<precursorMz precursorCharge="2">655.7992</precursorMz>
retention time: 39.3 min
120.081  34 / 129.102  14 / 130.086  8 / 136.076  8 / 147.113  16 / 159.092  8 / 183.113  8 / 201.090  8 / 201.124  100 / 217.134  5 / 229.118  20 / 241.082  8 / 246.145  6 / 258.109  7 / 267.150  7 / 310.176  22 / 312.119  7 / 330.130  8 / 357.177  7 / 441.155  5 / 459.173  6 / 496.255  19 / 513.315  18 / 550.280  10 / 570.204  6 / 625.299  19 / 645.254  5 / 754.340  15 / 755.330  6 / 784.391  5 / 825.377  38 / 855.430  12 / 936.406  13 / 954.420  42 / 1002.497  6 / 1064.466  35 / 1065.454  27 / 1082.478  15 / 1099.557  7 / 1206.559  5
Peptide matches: {"N(+0.98)LQEAEEWYK": "98%"}
Modifications: deamidation on N1
Monoisotopic mass: 1309.5826 Da
Explained intensity: 74%
Observed mass: 1309.584 Da
Order not fixed by the main ion series: N1-L2
Fragment assignments: y1 at 147.113, y2 at 310.176, y3 at 496.255, y4 at 625.299, y5 at 754.340, y6 at 825.377, y7 at 954.420, y8 at 1082.478, b2 at 229.118, b3 at 357.177, y1-H2O at 129.102, y1-NH3 at 130.086, y7-H2O at 936.406, y8-H2O at 1064.466, y8-NH3 at 1065.454, a2 at 201.124, int. QE at 258.109, int. EAE-H2O at 312.119, int. EAE at 330.130, int. EAEE at 459.173, immonium Y at 136.076, immonium W at 159.092

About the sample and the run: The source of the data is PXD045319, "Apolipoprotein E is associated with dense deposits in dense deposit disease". Taxon: Homo sapiens. The sample: material: laser-microdissected glomeruli (FFPE kidney biopsy). Digestion protease: trypsin.